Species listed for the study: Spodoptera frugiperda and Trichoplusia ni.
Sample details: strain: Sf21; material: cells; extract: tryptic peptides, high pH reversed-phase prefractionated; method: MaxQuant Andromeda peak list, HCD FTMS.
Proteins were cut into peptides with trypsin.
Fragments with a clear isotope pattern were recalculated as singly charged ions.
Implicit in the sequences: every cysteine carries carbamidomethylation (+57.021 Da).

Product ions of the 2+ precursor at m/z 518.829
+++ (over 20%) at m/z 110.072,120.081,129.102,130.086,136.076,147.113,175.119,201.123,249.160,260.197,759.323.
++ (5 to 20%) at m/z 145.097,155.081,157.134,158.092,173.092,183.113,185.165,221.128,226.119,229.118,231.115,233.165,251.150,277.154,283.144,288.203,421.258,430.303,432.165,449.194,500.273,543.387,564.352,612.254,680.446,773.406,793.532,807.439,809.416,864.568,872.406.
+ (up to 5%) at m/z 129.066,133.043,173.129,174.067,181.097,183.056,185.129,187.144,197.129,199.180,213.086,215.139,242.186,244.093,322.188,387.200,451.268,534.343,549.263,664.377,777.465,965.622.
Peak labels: 110.07 is H immonium | 129.10 is y1-H2O | 130.09 is y1-NH3 | 145.10 is a2 | 147.11 is y1 | 155.08 is b2-H2O | 173.09 is b2 | 226.12 is b3-H2O | 242.19 is y2-H2O | 260.20 is y2 | 322.19 is internal ALH | 421.26 is internal LHLG | 430.30 is y4 | 543.39 is y5 | 664.38 is b7 | 680.45 is y6 | 777.47 is b8 | 793.53 is y7 | 864.57 is y8 | 965.62 is y9
Peptide call: ATALHLGLLK - about even or ATALHLGILK - about even
I/L variants: identical fragment masses.
Neutral mass: 1035.643 Da